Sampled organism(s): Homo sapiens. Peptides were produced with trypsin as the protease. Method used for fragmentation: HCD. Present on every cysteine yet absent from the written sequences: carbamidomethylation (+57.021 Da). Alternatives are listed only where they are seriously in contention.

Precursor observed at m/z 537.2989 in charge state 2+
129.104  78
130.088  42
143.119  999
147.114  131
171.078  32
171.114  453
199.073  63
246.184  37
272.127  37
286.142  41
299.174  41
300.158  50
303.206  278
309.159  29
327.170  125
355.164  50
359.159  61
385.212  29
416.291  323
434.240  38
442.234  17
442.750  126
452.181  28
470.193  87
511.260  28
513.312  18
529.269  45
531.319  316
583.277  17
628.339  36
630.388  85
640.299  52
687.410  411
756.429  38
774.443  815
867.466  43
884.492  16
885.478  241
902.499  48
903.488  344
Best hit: GLQ[Deamidated]SGVDIGVK [0.95]
PTMs: deamidation on Q3
Chemical formula: C46H80N12O17
Calculated mass: 1072.5764 Da
Intensity explained: 85%
From protein: Calponin-2 (CNN2, Q99439)
Protein positions: 135-145
Organism: Homo sapiens
Measured neutral mass: 1072.583 Da
Stretches of unproven order: G1-L2
Labelled peaks: 143.119 = a(2), 774.443 = y(8), 171.114 = b(2), 687.410 = y(7), 903.488 = y(9), 416.291 = y(4), 531.319 = y(5), 303.206 = y(3), 885.478 = y(9)-H2O, 147.114 = y(1), 630.388 = y(6), 129.104 = y(1)-H2O, 359.159 = int(SGVD), 640.299 = b(7)-H2O, 300.158 = b(3), 130.088 = y(1)-NH3, 286.142 = int(DIG), 756.429 = y(8)-H2O, 246.184 = y(2), 272.127 = int(GVD), 385.212 = int(GVDI), 513.312 = y(5)-H2O